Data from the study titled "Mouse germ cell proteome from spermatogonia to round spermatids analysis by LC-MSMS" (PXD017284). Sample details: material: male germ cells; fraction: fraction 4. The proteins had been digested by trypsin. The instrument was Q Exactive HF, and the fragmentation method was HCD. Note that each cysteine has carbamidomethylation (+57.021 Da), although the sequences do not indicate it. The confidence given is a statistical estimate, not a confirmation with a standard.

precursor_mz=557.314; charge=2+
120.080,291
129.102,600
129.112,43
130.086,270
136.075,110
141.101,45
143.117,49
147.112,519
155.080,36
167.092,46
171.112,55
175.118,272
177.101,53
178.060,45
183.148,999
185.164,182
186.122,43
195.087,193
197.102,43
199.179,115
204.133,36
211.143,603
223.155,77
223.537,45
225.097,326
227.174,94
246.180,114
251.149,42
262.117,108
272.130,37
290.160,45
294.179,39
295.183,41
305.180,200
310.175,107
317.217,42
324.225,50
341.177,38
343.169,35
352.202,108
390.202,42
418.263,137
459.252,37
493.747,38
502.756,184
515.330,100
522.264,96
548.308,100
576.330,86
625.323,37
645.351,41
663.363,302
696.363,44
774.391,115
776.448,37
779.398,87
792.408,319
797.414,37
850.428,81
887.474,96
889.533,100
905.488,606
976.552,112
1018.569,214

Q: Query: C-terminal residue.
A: K, that is, lysine.

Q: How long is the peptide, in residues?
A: 11 residues long.

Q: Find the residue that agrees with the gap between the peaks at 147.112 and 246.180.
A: Here the gap is 99.068, a match for valine (V) with its residue mass of 99.068.

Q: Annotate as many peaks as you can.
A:
  129.102 y1-H2O
  147.112 y1
  225.097 b2
  130.086 y1-NH3
  418.263 y4
  246.180 y2
  889.533 y9
  548.308 precursor-H2O²⁺
  779.398 b8-H2O
  696.363 b7
  197.102 a2
  390.202 b8-H2O²⁺
  317.217 y3
  776.448 y8
  625.323 b6
  797.414 b8

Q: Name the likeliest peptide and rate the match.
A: HSLSSLATAVK
Posterior probability: 99%
Other contenders: none close

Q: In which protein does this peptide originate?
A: Lysine-specific demethylase 5B (Kdm5b, Q80Y84), residues 985 to 995.

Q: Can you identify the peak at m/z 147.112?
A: Identity of m/z 147.112: y1 - the last residue (K), charge 1+.

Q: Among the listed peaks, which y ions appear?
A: y1, y2, y3, y4, y8 and y9.